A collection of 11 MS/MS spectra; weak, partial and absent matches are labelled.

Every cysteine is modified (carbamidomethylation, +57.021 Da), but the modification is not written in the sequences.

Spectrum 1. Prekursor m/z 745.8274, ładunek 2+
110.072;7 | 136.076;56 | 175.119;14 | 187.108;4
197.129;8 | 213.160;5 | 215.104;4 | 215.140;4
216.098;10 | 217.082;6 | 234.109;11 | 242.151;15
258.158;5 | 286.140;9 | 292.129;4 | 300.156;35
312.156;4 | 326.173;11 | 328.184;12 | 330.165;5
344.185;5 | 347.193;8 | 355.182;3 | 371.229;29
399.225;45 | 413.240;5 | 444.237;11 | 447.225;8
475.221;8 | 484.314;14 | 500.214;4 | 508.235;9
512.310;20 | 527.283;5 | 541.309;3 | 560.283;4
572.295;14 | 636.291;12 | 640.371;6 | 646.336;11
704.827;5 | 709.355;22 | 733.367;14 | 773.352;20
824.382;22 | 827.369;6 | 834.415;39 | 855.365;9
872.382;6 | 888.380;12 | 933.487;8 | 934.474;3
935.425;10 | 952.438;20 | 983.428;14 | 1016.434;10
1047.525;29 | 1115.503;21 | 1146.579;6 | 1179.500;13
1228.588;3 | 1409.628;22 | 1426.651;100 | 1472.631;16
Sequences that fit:
#1 (-17.03)-QSLYQDHQWM(+15.99)R (confidence 98%)
Elemental formula: C65H91N19O20S
Calculated mass: 1489.6408 Da
Mass error: -0.4 ppm
Intensity explained: 37%
Precursor neutral mass: 1489.640 Da
Order not fixed by the main ion series: Q1-L3, W9-M10
Matched peaks:
ion	m/z
imm. H	110.07
imm. Y	136.08
y1	175.12
y2-CH4SO	258.16
b3	312.16
y3-CH4SO	444.24
a4	447.23
b4	475.22
y7-NH3(2+)	500.21
y3	508.24
y4-CH4SO	572.30
y4	636.29
y5-CH4SO	709.36
y5	773.35
y6-CH4SO	824.38
a7	827.37
b7	855.37
y6	888.38
y7-CH4SO	952.44
b8	983.43
y7	1016.43
y8-CH4SO	1115.50
y8	1179.50
y9-CH4SO	1228.59

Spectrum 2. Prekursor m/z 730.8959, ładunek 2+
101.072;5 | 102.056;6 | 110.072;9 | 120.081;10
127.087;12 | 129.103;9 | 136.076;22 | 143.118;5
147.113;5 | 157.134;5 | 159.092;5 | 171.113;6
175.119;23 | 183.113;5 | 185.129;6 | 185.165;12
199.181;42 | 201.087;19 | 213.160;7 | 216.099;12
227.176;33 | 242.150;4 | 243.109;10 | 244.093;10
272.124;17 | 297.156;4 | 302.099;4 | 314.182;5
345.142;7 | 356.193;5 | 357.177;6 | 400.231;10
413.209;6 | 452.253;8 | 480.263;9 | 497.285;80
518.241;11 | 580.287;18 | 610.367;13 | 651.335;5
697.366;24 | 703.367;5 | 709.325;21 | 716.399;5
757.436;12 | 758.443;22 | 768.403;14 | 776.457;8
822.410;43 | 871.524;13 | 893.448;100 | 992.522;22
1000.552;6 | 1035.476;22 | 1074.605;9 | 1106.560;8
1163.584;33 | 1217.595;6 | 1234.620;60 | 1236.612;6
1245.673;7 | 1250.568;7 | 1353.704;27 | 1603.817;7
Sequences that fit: no peptide assigned
Precursor neutral mass: 1459.777 Da

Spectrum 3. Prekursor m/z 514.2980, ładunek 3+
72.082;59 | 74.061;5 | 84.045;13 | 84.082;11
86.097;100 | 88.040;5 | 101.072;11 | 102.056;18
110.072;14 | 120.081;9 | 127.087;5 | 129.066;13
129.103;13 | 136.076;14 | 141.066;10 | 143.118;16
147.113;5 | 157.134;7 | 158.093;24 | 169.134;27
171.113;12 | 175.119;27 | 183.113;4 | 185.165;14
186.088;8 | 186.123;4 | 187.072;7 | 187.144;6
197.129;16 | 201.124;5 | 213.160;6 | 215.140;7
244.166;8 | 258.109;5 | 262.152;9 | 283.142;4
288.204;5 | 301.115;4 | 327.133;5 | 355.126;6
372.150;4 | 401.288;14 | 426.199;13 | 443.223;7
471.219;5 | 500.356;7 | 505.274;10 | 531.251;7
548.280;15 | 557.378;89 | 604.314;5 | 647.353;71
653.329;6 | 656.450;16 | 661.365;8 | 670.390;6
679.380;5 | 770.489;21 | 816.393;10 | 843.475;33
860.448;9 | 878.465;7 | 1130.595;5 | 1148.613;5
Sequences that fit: unidentified
Precursor neutral mass: 1539.872 Da

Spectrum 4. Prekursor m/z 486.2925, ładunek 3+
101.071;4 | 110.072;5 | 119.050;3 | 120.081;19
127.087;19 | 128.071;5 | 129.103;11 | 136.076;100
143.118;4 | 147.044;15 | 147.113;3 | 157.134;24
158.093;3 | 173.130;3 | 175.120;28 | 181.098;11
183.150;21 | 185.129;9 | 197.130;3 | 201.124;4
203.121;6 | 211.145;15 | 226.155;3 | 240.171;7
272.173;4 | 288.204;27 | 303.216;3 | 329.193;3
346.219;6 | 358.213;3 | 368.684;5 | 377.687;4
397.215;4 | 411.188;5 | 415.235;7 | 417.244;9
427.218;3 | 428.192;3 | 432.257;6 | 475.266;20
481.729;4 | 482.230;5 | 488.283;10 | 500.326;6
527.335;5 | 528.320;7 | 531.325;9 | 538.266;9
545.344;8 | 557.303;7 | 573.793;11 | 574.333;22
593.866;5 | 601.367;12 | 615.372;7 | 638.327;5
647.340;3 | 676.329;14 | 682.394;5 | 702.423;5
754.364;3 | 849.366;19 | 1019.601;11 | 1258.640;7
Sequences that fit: no reliable match
Precursor neutral mass: 1455.856 Da

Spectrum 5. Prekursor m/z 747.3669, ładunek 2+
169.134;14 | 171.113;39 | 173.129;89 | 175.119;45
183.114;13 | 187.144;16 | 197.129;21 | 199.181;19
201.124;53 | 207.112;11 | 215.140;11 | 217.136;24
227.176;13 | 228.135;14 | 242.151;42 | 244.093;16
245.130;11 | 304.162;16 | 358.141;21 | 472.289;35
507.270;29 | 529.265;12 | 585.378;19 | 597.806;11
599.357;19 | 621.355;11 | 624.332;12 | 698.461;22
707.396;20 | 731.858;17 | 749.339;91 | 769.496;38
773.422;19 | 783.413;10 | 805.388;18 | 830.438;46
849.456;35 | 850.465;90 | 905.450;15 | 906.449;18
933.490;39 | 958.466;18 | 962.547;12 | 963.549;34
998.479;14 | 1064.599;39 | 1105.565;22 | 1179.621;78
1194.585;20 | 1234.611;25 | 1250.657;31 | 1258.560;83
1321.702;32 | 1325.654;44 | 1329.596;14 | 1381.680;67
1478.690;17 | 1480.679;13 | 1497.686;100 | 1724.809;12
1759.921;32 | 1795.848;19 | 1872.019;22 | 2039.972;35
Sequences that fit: none found
Precursor neutral mass: 1492.719 Da

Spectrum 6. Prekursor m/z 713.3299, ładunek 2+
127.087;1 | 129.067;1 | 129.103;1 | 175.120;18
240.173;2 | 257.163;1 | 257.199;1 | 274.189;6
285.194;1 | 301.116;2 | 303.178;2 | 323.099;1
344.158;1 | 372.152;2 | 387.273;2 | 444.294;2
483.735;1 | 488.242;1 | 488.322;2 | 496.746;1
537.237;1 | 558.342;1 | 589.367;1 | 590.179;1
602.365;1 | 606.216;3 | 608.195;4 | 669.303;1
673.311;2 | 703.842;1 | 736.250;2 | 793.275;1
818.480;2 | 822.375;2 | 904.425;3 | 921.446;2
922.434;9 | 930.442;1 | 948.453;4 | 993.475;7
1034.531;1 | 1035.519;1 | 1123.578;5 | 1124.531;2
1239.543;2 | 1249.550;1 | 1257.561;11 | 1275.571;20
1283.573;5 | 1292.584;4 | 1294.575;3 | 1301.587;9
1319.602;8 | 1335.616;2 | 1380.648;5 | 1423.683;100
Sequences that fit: no reliable match
Precursor neutral mass: 1424.645 Da

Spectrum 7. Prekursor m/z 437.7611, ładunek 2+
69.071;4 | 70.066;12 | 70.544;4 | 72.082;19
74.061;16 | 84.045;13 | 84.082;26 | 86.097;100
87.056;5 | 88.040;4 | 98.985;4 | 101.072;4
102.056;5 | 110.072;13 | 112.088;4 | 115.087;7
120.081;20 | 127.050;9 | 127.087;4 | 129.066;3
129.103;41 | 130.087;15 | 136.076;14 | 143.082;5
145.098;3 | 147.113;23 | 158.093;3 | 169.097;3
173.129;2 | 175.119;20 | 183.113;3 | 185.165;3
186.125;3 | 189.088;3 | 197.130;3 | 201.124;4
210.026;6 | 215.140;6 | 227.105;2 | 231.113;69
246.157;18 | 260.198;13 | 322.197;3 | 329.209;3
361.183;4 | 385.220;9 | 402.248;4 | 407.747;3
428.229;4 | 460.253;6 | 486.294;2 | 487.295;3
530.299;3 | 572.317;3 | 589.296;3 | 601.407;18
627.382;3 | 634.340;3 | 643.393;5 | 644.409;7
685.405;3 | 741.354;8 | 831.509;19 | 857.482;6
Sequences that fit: unknown
Precursor neutral mass: 873.508 Da

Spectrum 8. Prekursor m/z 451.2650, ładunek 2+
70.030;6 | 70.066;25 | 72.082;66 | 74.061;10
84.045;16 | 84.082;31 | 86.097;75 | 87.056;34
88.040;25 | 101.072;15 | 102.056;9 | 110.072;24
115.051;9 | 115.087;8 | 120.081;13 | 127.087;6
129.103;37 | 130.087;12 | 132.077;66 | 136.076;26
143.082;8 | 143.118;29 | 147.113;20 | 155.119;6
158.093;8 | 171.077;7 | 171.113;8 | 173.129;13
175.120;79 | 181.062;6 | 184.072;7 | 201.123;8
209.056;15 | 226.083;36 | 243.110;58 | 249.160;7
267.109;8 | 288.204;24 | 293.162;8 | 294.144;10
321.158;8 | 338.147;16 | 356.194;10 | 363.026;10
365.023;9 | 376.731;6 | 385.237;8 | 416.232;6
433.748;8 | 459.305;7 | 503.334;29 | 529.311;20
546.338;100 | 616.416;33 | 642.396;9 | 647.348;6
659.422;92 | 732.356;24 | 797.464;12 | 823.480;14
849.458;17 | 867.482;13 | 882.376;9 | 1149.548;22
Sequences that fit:
#1 NQLKRDK (confidence 40%)
#2 something else (confidence 60%)
Precursor neutral mass: 900.515 Da
Matched peaks:
ion	m/z
imm. Q-NH3	84.05
imm. K-NH3	84.08
imm. L/I	86.10
a1	87.06
imm. D	88.04
imm. Q	101.07
y1-H2O	129.10
y1-NH3	130.09
y1	147.11
b2-NH3	226.08
b2	243.11
b3	356.19
y6-H2O(2+)	385.24
y4-NH3	529.31
y4	546.34
y5-NH3	642.40
y5	659.42

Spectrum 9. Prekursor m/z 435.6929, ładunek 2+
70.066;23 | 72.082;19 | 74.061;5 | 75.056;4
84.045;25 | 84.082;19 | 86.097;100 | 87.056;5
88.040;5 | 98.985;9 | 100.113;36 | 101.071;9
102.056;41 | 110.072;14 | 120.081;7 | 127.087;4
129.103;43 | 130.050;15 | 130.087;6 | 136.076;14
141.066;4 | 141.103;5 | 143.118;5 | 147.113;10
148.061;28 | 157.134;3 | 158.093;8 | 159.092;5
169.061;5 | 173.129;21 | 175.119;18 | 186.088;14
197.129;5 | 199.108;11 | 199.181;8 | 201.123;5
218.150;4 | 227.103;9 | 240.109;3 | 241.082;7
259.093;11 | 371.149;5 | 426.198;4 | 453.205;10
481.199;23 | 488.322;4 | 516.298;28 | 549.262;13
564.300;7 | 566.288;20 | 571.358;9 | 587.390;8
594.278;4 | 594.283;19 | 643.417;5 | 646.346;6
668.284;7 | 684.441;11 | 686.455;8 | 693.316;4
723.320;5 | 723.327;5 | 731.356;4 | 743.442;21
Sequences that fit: not identified
Precursor neutral mass: 869.371 Da

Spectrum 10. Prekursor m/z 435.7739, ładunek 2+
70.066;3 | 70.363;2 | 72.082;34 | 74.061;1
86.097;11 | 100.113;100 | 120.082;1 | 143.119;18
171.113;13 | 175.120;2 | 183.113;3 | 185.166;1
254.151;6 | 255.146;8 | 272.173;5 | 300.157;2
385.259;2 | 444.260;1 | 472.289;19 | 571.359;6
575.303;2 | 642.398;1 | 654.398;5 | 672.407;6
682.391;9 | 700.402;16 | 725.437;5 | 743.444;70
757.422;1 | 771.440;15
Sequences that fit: no confident match
Precursor neutral mass: 869.533 Da

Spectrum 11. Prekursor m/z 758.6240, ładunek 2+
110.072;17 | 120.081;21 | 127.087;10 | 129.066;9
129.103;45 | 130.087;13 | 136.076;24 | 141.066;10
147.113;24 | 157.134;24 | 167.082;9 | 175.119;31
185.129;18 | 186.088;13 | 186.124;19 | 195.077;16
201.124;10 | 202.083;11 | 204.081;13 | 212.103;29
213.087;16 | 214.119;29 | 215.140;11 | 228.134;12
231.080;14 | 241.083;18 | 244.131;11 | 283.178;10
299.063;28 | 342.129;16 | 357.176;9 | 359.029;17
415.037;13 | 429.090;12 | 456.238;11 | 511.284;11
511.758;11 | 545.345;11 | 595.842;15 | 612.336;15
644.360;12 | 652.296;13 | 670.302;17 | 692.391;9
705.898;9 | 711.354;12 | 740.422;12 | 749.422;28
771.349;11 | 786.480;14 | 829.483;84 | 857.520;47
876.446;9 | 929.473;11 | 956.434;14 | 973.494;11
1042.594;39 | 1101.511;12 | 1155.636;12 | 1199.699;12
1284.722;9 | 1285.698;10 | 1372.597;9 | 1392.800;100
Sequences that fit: none found
Precursor neutral mass: 1515.233 Da

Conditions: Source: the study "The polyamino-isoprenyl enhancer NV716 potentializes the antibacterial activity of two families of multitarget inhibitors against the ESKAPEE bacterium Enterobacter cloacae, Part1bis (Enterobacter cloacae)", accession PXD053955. The analysed material came from Enterobacter cloacae. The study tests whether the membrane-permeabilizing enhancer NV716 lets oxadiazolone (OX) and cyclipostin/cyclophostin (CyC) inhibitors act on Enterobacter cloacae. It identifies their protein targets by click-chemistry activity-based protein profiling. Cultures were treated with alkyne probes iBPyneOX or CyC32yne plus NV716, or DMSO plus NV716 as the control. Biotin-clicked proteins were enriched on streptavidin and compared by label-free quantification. The protein sample was treated with trypsin for digestion. Note that the instrument was Q Exactive Plus. Fragment m/z values are singly charged equivalents where a charge could be assigned, and as recorded otherwise.